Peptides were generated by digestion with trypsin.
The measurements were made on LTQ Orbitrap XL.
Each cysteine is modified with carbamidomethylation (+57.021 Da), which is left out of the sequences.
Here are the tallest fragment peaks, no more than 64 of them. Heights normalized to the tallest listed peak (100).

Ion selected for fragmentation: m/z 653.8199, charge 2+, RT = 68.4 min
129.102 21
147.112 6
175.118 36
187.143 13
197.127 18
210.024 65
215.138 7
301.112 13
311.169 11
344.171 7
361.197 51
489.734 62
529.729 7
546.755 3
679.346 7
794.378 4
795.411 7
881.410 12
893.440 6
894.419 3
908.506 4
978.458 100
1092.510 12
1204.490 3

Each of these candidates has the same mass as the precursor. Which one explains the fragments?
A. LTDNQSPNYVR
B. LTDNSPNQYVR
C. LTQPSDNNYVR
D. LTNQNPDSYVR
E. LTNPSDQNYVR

E
In terms of matched b and y ions, the counts are 4 for A, 5 for B, 4 for C, 6 for D and 9 for E.

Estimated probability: 99%
What each peak is: [(175.118, "y1"), (187.143, "a2"), (197.127, "b2-H2O"), (215.138, "b2"), (311.169, "b3-H2O"), (489.734, "y8^2"), (546.755, "y9^2"), (679.346, "y5"), (794.378, "y6"), (881.410, "y7"), (978.458, "y8"), (1092.510, "y9")]